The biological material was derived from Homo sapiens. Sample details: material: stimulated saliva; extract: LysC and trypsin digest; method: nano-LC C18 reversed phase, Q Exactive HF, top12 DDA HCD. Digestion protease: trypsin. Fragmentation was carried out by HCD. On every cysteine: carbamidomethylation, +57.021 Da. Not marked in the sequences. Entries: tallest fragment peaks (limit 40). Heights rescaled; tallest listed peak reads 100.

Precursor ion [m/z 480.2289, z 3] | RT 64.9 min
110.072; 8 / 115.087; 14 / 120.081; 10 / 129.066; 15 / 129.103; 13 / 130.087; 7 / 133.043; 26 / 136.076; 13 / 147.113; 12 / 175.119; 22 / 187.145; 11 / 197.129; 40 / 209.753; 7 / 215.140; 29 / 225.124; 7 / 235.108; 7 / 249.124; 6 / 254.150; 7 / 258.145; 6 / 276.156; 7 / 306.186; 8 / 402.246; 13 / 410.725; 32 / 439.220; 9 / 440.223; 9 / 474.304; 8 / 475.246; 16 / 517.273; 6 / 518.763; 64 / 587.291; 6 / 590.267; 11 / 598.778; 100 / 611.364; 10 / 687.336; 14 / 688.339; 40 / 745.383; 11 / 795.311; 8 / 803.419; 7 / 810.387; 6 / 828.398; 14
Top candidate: EICSEFRDQVR - 99%
Calculated monoisotopic mass: 1437.6671 Da; Precursor mass error: -1.5 ppm; Explained intensity: 52%; Protein match: Serine protease inhibitor Kazal-type 5 (SPINK5, Q9NQ38); Residues: 494-504; Order not shown by the fragments: E1-I2, F6-R7, Q9-V10
Peak assignments: y9^2 = 598.78 | y8^2 = 518.76 | y6^2 = 410.73 | a2 = 215.14 | immonium C(cam) = 133.04 | y1 = 175.12 | y7^2 = 475.25 | y3 = 402.25 | y9-17^2 = 590.27 | immonium F = 120.08 | b2-18 = 225.12 | y6-17 = 803.42 | y4 = 517.27